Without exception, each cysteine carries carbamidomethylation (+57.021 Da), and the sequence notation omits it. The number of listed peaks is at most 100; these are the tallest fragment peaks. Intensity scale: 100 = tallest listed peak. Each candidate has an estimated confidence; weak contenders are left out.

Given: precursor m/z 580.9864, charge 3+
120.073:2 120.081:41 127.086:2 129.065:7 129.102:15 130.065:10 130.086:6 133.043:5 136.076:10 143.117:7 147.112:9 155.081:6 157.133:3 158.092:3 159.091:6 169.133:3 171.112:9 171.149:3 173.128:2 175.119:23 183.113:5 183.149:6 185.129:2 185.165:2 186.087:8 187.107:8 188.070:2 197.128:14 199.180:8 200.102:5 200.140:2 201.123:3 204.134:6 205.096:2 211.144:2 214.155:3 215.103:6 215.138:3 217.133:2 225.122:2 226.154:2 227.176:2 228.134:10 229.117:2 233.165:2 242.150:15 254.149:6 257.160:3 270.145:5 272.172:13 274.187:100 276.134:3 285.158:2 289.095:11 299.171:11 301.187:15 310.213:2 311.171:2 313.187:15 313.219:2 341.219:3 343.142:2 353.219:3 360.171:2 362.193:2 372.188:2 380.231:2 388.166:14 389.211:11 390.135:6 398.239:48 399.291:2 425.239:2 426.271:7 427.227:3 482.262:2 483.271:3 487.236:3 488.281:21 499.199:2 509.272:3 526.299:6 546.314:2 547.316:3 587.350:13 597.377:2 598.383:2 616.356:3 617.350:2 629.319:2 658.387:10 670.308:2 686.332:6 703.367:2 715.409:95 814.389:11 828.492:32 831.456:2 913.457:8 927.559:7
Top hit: GAIGQVCQVIGAVVDVR, 99%
Chemical formula: C74H129N23O23S; Mass error: +1.2 ppm; Share of listed intensity explained: 63%; Backbone bonds with an ion: 15 of 16; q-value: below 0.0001; Source protein: ATP synthase subunit beta (LOC100797948, A0A0R4J4C8); Location: 85-101; Neutral mass: 1739.937 Da; Order not shown by the fragments: G1-A2
Assignments:
175.119 → y1
274.187 → y2
389.211 → y3
488.281 → y4
587.350 → y5
658.387 → y6
715.409 → y7
828.492 → y8
927.559 → y9
129.065 → b2
242.150 → b3
299.171 → b4
427.227 → b5
526.299 → b6
686.332 → b7
814.389 → b8
913.457 → b9
158.092 → y1-NH3
257.160 → y2-NH3
372.188 → y3-NH3
509.272 → b6-NH3
214.155 → a3
143.117 → internal IG-CO
157.133 → internal AI-CO
171.112 → internal IG
185.129 → internal AI
186.087 → internal GQ
187.107 → internal VD-CO
200.140 → internal QV-CO
215.103 → internal VD
228.134 → internal QV
289.095 → internal CQ
341.219 → internal QVI
388.166 → internal QVC
398.239 → internal IGQV
487.236 → internal VCQV
133.043 → Imm-C(cam)

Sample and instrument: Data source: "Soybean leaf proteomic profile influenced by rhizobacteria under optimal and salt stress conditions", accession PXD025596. The origin of the sample is Glycine max. Recorded for this sample: material: leaf; setting: growth chamber, vermiculite; time: 28 days after planting. Digestion: trypsin. What were the spectra measured on? Q Exactive HF.